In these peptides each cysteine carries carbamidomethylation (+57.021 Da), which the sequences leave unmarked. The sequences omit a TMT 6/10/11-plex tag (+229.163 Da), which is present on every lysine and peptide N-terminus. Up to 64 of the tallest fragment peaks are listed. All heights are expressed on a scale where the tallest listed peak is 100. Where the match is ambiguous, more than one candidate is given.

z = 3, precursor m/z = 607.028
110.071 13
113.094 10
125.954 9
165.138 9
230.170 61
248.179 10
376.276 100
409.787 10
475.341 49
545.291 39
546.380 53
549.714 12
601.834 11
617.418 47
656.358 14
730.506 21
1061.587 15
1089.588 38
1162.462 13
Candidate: ARDTVTSELAAVK, probable, 90%
Elemental formula: C73[13C]8H141N19[15N]2O25
Calculated monoisotopic mass: 1818.0617 Da
Intensity explained: 81%
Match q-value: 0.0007
Source protein: Mitogen-activated protein kinase kinase kinase kinase 2 (MAP4K2, Q12851)
Residues: 33-45
Taxon: Homo sapiens
Neutral mass: 1818.062 Da
Order not shown by the fragments: A1-E8
Assignments: [(376.28, "y1"), (475.34, "y2"), (546.38, "y3"), (617.42, "y4"), (730.51, "y5"), (1089.59, "b8"), (545.29, "b8++"), (601.83, "b9++"), (656.36, "b4-NH3"), (230.17, "tag ion")]

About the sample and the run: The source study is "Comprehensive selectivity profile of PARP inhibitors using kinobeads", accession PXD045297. Taxonomy: Homo sapiens. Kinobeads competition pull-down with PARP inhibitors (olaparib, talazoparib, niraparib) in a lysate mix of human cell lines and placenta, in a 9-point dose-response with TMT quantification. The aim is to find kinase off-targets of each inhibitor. Sample conditions: material: lysate mix of HEK293, K-562, HepG2 cells and placenta; method: kinobeads pull-down, TMT labelled. Proteolysis: trypsin.